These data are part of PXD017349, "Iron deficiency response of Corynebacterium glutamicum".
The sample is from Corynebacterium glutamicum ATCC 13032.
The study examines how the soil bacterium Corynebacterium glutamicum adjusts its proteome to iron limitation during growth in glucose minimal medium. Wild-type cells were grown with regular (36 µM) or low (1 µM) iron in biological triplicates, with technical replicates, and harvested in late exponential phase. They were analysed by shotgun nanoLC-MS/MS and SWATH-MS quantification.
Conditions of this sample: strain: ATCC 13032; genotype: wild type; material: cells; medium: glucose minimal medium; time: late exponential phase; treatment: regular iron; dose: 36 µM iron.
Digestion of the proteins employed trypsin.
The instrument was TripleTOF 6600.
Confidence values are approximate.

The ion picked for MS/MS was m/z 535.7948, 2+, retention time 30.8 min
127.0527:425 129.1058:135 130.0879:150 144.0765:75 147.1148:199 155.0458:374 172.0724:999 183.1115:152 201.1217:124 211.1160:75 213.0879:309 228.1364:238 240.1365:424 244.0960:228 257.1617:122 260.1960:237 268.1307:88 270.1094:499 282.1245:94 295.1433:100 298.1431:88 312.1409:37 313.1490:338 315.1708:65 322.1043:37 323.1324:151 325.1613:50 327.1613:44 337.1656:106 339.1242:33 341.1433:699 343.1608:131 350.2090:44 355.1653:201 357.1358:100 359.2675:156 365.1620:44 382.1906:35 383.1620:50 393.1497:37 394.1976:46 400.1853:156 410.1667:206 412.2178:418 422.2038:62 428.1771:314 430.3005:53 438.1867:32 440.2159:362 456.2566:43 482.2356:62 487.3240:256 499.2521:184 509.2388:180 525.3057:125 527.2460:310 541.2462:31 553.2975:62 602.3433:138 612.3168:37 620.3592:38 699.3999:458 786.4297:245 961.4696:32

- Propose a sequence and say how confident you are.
  GNISPDGAVIK
Confidence: high, 99%

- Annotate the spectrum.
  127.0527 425 ?
129.1058 135 ?
130.0879 150 y1-NH3
144.0765 75 a2
147.1148 199 y1
155.0458 374 b2-NH3
172.0724 999 b2
183.1115 152 ?
201.1217 124 ?
211.1160 75 ?
213.0879 309 ?
228.1364 238 ?
240.1365 424 ?
244.0960 228 ?
257.1617 122 a3
260.1960 237 y2
268.1307 88 b3-NH3
270.1094 499 int. PDG
282.1245 94 ?
295.1433 100 ?
298.1431 88 ?
312.1409 37 ?
313.1490 338 ?
315.1708 65 ?
322.1043 37 ?
323.1324 151 ?
325.1613 50 ?
327.1613 44 ?
337.1656 106 ?
339.1242 33 ?
341.1433 699 int. PDGA
343.1608 131 int. DGAV
350.2090 44 y7++
355.1653 201 b4-NH3
357.1358 100 ?
359.2675 156 y3
365.1620 44 ?
382.1906 35 ?
383.1620 50 ?
393.1497 37 ?
394.1976 46 ?
400.1853 156 ?
410.1667 206 ?
412.2178 418 int. NISP
422.2038 62 ?
428.1771 314 ?
430.3005 53 y4
438.1867 32 ?
440.2159 362 int. PDGAV
456.2566 43 ?
482.2356 62 ?
487.3240 256 y5
499.2521 184 ?
509.2388 180 ?
525.3057 125 ?
527.2460 310 ?
541.2462 31 ?
553.2975 62 int. PDGAVI
602.3433 138 y6
612.3168 37 ?
620.3592 38 ?
699.3999 458 y7
786.4297 245 y8
961.4696 32 ?

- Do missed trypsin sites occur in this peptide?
  Zero missed sites.

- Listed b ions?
  b2.